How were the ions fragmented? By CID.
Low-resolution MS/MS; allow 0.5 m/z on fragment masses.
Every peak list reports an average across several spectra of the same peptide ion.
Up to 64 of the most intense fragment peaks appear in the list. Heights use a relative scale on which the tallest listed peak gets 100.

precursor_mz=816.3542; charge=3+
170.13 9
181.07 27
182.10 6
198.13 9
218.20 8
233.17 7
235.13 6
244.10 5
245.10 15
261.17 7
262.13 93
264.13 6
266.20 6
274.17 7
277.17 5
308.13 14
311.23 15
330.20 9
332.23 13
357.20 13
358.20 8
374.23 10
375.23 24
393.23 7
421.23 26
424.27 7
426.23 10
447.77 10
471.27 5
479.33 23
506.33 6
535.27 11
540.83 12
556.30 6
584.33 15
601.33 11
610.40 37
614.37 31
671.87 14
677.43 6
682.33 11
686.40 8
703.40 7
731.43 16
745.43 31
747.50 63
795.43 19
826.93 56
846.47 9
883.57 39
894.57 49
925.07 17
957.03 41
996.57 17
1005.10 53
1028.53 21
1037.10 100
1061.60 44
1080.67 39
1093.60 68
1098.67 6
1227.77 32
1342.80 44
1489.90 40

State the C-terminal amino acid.
Lysine, symbol K.

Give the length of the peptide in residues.
Length: 18 residues.

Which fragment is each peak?
218.20 [y2], 332.23 [y3], 479.33 [y4], 610.40 [y5], 747.50 [y6], 374.23 [y6++], 894.57 [y7], 447.77 [y7++], 1080.67 [y8], 540.83 [y8++], 1227.77 [y9], 614.37 [y9++], 1342.80 [y10], 671.87 [y10++], 1489.90 [y11], 745.43 [y11++], 826.93 [y12++], 883.57 [y13++], 957.03 [y14++], 1037.10 [y15++], 1093.60 [y16++], 262.13 [b2], 375.23 [b3], 535.27 [b4], 682.33 [b5], 795.43 [b6], 244.10 [b2-H2O], 245.10 [b2-NH3], 357.20 [b3-H2O]

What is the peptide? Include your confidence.
NM[Oxidation]IC[Carbamidomethyl]M[Oxidation]LYFDFWFHMFNAK
P(correct): 99%

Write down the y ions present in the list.
y2, y3, y4, y5, y6, y7, y8, y9, y10, y11, y12, y13, y14, y15 and y16.

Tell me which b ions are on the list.
b2, b3, b4, b5 and b6.